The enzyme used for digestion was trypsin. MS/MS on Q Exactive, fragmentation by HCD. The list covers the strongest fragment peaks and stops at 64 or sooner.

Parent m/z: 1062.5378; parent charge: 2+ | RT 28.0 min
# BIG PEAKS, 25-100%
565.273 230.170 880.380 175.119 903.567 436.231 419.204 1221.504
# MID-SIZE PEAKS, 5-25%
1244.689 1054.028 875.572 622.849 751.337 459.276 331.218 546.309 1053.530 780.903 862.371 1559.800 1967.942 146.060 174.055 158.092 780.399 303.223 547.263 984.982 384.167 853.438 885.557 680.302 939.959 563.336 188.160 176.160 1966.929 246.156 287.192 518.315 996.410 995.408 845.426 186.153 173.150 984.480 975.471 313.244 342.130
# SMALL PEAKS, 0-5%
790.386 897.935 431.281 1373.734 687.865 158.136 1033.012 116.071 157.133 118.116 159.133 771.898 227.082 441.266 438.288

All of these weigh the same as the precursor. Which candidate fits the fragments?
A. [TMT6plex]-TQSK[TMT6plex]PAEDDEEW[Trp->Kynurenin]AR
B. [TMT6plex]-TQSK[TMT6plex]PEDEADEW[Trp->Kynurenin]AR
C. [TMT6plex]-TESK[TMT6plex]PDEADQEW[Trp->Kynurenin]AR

Final answer: B, [TMT6plex]-TQSK[TMT6plex]PEDEADEW[Trp->Kynurenin]AR.

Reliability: 0.90
What each peak is: 175.119 (y1), 246.156 (y2), 436.231 (y3), 565.273 (y4), 680.302 (y5), 751.337 (y6), 880.380 (y7), 995.408 (y8), 1221.504 (y10), 331.218 (b1), 459.276 (b2), 546.309 (b3), 903.567 (b4), 1244.689 (b7), 622.849 (b7^2), 1373.734 (b8), 1559.800 (b10), 780.399 (b10^2), 939.959 (b12^2), 975.471 (b13^2), 158.092 (y1-NH3), 419.204 (y3-NH3), 547.263 (y4-H2O), 862.371 (y7-H2O), 441.266 (b2-H2O), 885.557 (b4-H2O), 303.223 (a1), 431.281 (a2), 518.315 (a3), 875.572 (a4), 1053.530 (precursor-H2O^2), 1054.028 (precursor-NH3^2), 342.130 (PED internal), 230.170 (cleaved tag), 780.903 (b10^2 isotope), 996.410 (y8 isotope)